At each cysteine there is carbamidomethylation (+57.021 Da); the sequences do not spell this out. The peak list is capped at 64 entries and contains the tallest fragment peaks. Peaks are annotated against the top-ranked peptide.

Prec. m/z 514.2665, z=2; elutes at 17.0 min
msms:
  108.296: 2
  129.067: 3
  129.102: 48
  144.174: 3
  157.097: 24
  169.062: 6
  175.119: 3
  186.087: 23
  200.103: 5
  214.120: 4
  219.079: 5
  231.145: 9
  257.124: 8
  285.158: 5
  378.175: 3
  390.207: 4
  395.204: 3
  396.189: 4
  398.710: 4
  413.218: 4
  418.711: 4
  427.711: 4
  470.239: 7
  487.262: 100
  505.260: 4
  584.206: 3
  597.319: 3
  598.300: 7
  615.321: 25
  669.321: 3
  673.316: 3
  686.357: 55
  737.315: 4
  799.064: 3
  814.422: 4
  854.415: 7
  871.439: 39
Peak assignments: 129.102 -> a2+ | 157.097 -> b2+ | 175.119 -> y1+ | 186.087 -> int. GQ | 200.103 -> int. QA | 214.120 -> b3+ | 257.124 -> int. GQA | 285.158 -> int. VGQ | 390.207 -> y4+ | 395.204 -> b5-H2O+ | 396.189 -> b5-NH3+ | 398.710 -> y8-H2O++ | 413.218 -> b5+ | 427.711 -> y9-NH3++ | 470.239 -> y5-NH3+ | 487.262 -> y5+ | 505.260 -> p-H2O++ | 597.319 -> y6-H2O+ | 598.300 -> y6-NH3+ | 615.321 -> y6+ | 669.321 -> y7-NH3+ | 686.357 -> y7+ | 814.422 -> y8+ | 854.415 -> y9-NH3+ | 871.439 -> y9+
Leading candidate: GVGQAQPGSAR [confident, 99%]
Modified residues: none; Chemical formula: C41H70N16O15; Calculated monoisotopic mass: 1026.5207 Da; Mass error: -2.1 ppm; Matched intensity: 89%; Bonds covered: 7 of 10; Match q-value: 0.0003; Protein match: Protein alan shepard (RvY_04151-1, A0A1D1UQK1); Position in protein: 39-49; Neutral mass: 1026.518 Da; Residues whose order the peaks leave open: G1-V2, G8-A10

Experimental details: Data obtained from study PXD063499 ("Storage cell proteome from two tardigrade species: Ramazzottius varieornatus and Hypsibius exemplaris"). Organisms in this study: Ramazzottius varieornatus and Hypsibius exemplaris. Experimental condition: material: storage cells; treatment: starved 48 h. The digestion used trypsin. Acquisition details: instrument Orbitrap Exploris 480, fragmentation HCD.